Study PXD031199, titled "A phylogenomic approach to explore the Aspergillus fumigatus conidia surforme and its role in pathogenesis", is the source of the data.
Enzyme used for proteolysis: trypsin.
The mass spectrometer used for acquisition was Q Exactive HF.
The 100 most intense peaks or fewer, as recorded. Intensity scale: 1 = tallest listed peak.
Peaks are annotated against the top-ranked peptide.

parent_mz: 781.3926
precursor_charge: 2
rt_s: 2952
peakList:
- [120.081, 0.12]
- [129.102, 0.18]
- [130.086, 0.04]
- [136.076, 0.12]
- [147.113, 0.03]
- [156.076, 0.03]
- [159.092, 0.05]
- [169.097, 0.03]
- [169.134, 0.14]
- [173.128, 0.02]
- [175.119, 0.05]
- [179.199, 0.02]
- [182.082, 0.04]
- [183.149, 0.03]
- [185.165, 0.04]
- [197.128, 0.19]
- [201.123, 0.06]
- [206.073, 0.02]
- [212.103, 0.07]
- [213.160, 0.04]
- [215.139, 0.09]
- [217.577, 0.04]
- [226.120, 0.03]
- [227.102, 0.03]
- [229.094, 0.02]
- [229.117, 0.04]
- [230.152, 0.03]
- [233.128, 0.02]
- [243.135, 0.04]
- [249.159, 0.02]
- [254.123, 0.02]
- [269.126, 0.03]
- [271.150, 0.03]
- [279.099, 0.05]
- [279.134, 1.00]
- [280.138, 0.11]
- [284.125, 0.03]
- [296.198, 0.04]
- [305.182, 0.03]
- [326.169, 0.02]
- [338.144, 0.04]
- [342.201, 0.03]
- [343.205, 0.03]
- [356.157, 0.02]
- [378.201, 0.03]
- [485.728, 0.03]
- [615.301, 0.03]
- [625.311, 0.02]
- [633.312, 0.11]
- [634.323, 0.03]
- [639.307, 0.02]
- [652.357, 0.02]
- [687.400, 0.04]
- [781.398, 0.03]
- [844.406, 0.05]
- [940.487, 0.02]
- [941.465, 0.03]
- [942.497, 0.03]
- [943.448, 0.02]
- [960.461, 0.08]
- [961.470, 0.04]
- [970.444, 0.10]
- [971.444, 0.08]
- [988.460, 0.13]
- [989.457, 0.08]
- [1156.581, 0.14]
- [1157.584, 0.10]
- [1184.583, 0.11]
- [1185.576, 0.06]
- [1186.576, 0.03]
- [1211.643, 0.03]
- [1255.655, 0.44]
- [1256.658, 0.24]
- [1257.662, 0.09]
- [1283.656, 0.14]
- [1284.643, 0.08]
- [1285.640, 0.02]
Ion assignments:
  120.081 imm(F)
  136.076 imm(Y)
  169.134 internal PV-CO
  182.082 y1
  197.128 internal PV
  212.103 internal PN
  254.123 b2-NH3
  269.126 internal PNG
  271.150 b2
  279.134 y2
  280.138 y2 isotope
  296.198 internal PVV
  356.157 internal PNGS
  378.201 y3
  485.728 b10-H2O++
  615.301 b6-H2O
  633.312 b6
  844.406 b8
  960.461 a10
  961.470 a10 isotope
  970.444 b10-H2O
  971.444 b10-H2O isotope
  988.460 b10
  989.457 b10 isotope
  1156.581 a12
  1157.584 a12 isotope
  1184.583 b12
  1255.655 a13
  1256.658 a13 isotope
  1257.662 a13 2nd isotope
  1283.656 b13
Putative IDs: {"NRFGGTPNGSPVVPY": "99%"}
Elemental formula: C70H104N20O21
Theoretical neutral mass: 1560.7685 Da
Share of listed intensity explained: 70%
Bonds covered: 7 of 14
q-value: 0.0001
Specificity: one end was not made by the enzyme
Order taken from the database: N1-R2, F3-T6, P7-N8, G9-S10, P11-V12